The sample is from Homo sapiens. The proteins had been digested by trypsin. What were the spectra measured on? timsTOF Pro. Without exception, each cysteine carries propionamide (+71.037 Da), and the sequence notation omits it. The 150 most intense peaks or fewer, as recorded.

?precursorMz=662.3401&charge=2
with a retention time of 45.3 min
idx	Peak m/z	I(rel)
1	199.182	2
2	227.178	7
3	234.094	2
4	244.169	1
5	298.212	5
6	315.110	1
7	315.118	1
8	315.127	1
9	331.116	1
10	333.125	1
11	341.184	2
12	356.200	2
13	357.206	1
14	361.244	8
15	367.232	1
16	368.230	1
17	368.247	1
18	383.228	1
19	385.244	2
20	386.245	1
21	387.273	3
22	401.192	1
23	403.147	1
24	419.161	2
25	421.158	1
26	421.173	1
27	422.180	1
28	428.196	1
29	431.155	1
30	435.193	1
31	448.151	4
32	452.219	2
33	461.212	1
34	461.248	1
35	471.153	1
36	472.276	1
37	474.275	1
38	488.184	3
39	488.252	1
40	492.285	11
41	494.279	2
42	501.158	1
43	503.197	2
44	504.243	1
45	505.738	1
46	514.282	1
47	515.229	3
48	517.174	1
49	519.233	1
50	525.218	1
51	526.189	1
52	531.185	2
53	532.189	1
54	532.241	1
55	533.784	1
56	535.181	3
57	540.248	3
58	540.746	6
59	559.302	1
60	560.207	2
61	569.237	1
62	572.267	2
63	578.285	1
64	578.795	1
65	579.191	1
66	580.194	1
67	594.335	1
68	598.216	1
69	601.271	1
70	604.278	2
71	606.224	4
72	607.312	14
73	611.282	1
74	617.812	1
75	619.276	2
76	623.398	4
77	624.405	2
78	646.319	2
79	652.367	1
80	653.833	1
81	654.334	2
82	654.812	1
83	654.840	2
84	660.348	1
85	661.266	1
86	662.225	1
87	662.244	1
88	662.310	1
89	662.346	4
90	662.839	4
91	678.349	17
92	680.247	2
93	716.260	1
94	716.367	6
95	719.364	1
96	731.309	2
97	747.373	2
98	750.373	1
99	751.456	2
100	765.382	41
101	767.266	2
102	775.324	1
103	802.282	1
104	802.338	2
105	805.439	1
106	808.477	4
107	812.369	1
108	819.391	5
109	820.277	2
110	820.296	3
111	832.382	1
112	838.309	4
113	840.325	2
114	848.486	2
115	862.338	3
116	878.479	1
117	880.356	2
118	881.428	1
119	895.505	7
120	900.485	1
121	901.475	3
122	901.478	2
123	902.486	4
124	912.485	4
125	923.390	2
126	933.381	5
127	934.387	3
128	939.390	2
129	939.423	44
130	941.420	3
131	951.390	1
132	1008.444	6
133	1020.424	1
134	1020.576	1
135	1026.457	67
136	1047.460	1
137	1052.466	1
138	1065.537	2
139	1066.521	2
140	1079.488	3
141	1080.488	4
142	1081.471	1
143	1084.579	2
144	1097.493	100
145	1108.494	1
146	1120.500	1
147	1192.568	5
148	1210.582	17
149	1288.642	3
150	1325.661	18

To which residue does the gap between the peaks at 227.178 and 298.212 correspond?
Difference 71.034, in line with alanine (A) (residue mass 71.037).

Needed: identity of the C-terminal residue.
That is lysine (K).

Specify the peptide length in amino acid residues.
Peptide length = 12 residues.

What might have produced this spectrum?
  LLASCSADMTIK 99%

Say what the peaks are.
a_2	199.182
b_2	227.178
b_3	298.212
int. ASC-H2O	315.110
int. ASC	333.125
y_3	361.244
b_4-H2O	367.232
b_4	385.244
int. ADMT	419.161
int. CSAD	448.151
y_8-H2O 2+	461.212
y_4-H2O	474.275
y_4	492.285
y_10-H2O 2+	540.248
y_5	607.312
b_6	646.319
y_6	678.349
y_7-H2O	747.373
y_7	765.382
b_8	832.382
y_8	939.423
y_9-H2O	1008.444
y_9	1026.457
y_10-H2O	1079.488
y_10	1097.493
y_11-H2O	1192.568
y_11	1210.582

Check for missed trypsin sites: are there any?
There are none.

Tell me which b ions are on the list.
b2, b3, b4, b6 and b8.

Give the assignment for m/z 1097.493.
m/z 1097.493 = y_10; the last 10 residues (ASCSADMTIK), charge 1+.